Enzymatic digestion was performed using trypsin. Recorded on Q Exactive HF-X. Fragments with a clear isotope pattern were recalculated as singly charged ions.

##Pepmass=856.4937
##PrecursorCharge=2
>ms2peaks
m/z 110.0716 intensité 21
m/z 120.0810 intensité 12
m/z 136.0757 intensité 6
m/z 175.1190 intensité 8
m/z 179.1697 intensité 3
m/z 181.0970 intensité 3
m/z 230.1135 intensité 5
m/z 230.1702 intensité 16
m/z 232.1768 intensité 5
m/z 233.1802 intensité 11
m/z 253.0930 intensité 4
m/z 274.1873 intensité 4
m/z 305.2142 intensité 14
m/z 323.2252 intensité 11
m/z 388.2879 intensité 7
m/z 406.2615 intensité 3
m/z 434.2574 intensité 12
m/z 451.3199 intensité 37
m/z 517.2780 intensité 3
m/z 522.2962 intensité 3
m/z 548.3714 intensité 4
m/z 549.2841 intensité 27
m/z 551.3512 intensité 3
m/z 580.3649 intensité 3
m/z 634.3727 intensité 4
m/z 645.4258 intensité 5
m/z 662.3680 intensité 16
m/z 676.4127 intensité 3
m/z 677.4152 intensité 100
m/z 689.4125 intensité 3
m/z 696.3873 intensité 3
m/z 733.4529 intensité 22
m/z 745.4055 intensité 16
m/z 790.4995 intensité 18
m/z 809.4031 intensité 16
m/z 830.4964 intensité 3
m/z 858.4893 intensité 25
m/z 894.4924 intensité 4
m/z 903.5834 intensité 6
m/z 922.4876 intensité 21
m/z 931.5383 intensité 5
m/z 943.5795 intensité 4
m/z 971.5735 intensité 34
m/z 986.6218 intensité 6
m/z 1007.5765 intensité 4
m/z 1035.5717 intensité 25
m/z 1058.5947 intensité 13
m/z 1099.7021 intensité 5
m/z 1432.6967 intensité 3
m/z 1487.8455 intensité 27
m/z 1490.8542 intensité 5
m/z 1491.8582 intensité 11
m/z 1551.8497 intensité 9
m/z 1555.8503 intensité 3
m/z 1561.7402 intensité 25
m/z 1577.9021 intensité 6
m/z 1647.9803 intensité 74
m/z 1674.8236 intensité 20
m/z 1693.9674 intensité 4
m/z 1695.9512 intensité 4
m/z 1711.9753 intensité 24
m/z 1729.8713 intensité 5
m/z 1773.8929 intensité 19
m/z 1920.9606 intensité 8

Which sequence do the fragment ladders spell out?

In neutral form, the 2+ precursor at m/z 856.4937 has a mass of 1710.973 Da.

Starting from water plus a proton (19.018), the y series reads from the C-terminus:
y1 451.3199: +432.3021 = K(+304.21)
y2 580.3649: +129.0450 = E
y3 677.4152: +97.0503 = P
y4 790.4995: +113.0843 = L/I
y5 903.5834: +113.0839 = L/I
How far from the last y ion to MH+? 808.40 = a gap that this step does not resolve

b ladder (N-terminus first), start = proton (1.007):
b1 434.2574: +433.2501 = E with the terminal +304.21
b2 549.2841: +115.0267 = D
b3 662.3680: +113.0839 = L/I
b4 809.4031: +147.0351 = M(+15.99)
b5 922.4876: +113.0845 = L/I
b6 1035.5717: +113.0841 = L/I
End of the b ladder to MH+ - H2O: 658.40 = a gap that this step does not resolve

The peptide that matches is [TMTpro]-EDLM[Oxidation]LLPEK[TMTpro], with a calculated mass of 1710.972 Da. Note that the steps do not separate L from I.

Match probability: 0.99
Annotated peaks:
y1	451.3199
y2	580.3649
y3	677.4152
y4	790.4995
y5	903.5834
b1	434.2574
b2	549.2841
b3	662.3680
b4	809.4031
b5	922.4876
b6	1035.5717
y6-CH4SO	986.6218
y7-CH4SO	1099.7021
b4-CH4SO	745.4055
b5-CH4SO	858.4893
b6-CH4SO	971.5735
a1	406.2615
a3	634.3727
a5	894.4924
a6	1007.5765
precursor	1711.9753
intact tag	305.2142